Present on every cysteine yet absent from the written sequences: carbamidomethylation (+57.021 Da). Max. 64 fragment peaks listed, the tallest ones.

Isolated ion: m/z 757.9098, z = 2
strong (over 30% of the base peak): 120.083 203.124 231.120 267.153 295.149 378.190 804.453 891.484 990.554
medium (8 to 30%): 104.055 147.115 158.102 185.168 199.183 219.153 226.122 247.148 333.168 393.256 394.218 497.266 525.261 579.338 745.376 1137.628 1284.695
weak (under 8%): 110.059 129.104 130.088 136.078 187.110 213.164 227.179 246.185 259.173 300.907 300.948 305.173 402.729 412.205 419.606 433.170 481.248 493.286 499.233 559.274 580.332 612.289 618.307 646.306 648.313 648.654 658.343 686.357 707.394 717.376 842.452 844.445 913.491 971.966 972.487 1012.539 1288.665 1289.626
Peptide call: MVFFVSPQWFVK
Assignment confidence: very strong, 99%
Could also be: n/a
Modifications: none
Elemental formula: C77H107N15O15S
Precursor mass error: +17.1 ppm
Bond coverage: 10 of 11
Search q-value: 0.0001
Order not shown by the fragments: M1-V2
Fragment assignments: {"203.124": "a_2", "231.120": "b_2", "891.484": "y_7", "990.554": "y_8", "120.083": "imm F", "378.190": "b_3", "804.453": "y_6", "267.153": "internal-FF-28", "295.149": "internal-FF", "1284.695": "y_10", "1137.628": "y_9", "394.218": "y_6-17^2+", "525.261": "b_4", "147.115": "y_1", "579.338": "y_4", "247.148": "internal-VF", "497.266": "a_4", "104.055": "imm M", "393.256": "y_3", "219.153": "internal-VF-28", "226.122": "internal-PQ", "412.205": "internal-PQW", "559.274": "internal-PQWF", "129.104": "y_1-18", "499.233": "internal-SPQW", "658.343": "internal-PQWFV", "130.088": "y_1-17", "707.394": "y_5", "246.185": "y_2", "493.286": "internal-VFFV", "402.729": "y_6^2+", "187.110": "internal-VS"}

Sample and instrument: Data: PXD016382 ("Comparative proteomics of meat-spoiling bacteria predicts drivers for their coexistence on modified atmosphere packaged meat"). Sample details: material: bacterial cells; medium: meat simulation medium; time: exponential growth phase. For digestion, trypsin was used. Acquired on Q Exactive HF-X with HCD.